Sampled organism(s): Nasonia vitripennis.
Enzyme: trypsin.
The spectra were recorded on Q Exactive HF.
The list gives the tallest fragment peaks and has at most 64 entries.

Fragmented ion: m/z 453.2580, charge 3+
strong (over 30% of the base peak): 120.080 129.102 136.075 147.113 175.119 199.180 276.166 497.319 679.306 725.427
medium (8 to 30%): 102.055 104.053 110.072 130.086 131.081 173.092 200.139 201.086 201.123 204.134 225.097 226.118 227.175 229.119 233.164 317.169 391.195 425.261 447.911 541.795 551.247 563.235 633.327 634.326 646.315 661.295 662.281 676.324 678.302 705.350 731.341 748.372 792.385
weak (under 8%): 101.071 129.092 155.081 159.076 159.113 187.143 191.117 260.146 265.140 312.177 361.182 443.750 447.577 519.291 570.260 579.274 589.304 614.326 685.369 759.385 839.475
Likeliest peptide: IRVQIDNKDTR
Probability: 0.99
Modifications: none | Monoisotopic mass: 1356.7474 Da | Error: +3.5 ppm | Source protein: Coatomer subunit delta (A0A7M7G9J5) | Protein positions: 318-328 | Residues the ladder does not order: I1-Q4
Annotation:
276.166 → y2
175.119 → y1
725.427 → b6
497.319 → b4
317.169 → y5^2
391.195 → y3
748.372 → y6
541.795 → b9^2
731.341 → y6-17
633.327 → y5
101.071 → Imm-Q
447.577 → prec-17^3
519.291 → y4
260.146 → y4^2
614.326 → y10-17^2
839.475 → b7